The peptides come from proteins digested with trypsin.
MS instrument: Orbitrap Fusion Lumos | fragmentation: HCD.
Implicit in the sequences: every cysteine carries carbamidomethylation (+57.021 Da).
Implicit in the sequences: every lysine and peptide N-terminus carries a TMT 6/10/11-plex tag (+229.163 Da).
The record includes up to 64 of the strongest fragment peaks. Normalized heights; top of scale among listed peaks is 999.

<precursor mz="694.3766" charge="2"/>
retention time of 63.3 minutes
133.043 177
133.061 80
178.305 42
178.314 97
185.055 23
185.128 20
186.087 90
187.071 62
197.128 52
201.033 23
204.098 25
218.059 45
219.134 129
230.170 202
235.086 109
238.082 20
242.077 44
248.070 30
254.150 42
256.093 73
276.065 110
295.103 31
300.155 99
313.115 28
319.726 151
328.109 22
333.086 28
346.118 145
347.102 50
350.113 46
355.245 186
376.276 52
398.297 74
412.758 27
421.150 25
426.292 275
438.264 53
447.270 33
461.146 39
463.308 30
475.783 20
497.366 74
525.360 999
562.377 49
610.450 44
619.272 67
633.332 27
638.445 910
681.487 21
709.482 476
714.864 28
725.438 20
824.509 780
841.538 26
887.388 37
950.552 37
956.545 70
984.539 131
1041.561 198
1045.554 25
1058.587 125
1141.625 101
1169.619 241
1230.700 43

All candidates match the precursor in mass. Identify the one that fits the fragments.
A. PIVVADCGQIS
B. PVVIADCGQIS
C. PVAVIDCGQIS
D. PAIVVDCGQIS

Option B, PVVIADCGQIS. How many b and y ions does each candidate match? 7 for A, 9 for B, 7 for C and 6 for D.

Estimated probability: 99%
Annotated peaks: {"b3": 525.360, "b4": 638.445, "b6": 824.509, "b5": 709.482, "b2": 426.292, "b9": 1169.619, "tag ion": 230.170, "b8": 1041.561, "imm(C(cam))": 133.043, "internal CGQ": 346.118, "b7": 984.539, "y2": 219.134, "internal DC": 276.065, "a9": 1141.625, "internal IAD": 300.155, "internal GQ": 186.087, "a2": 398.297, "a3": 497.366, "a7": 956.545, "internal AD": 187.071, "internal ADC": 347.102, "internal CG": 218.059, "a4": 610.450, "internal DCGQ": 461.146, "internal DC-CO": 248.070, "internal DCG": 333.086, "a5": 681.487, "internal IA": 185.128}